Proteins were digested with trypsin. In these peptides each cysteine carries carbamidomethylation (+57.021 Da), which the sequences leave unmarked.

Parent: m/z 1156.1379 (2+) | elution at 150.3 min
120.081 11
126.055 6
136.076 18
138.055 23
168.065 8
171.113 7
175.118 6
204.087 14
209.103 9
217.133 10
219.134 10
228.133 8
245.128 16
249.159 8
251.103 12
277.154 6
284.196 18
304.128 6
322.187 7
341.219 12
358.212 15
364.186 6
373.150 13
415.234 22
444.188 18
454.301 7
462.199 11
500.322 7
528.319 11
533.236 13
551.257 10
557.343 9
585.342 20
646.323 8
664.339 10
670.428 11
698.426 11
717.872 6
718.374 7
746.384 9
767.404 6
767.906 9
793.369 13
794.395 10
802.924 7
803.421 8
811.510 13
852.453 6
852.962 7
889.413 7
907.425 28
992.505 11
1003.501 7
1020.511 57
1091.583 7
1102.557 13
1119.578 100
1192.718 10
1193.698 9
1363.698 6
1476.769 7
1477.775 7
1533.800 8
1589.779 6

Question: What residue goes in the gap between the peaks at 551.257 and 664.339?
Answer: That is a gap of 113.082, so it matches leucine or isoleucine (L/I) (residue mass 113.084).

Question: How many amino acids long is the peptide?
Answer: The peptide has 21 residues.

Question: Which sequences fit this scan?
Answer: AHLNDLENIVPFLGIGLLYSL
Chance of being right: 99%

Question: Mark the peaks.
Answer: [(219.134, "y2"), (209.103, "b2"), (322.187, "b3"), (551.257, "b5"), (664.339, "b6"), (907.425, "b8"), (1020.511, "b9"), (1119.578, "b10"), (1363.698, "b12"), (1476.769, "b13"), (1533.800, "b14"), (767.404, "b14^2"), (852.453, "b16^2"), (364.186, "y3-H2O"), (646.323, "b6-H2O"), (889.413, "b8-H2O"), (1102.557, "b10-NH3"), (1091.583, "a10"), (171.113, "LG internal"), (217.133, "PF-CO internal"), (228.133, "LN internal"), (245.128, "PF internal"), (249.159, "LY-CO internal"), (251.103, "YS internal"), (277.154, "LY internal"), (284.196, "LGI internal"), (341.219, "LGIG internal"), (358.212, "PFL internal"), (415.234, "PFLG internal"), (528.319, "PFLGI internal"), (585.342, "PFLGIG internal"), (120.081, "F immonium"), (136.076, "Y immonium"), (767.906, "b14^2+i"), (852.962, "b16^2+i"), (1477.775, "b13+i")]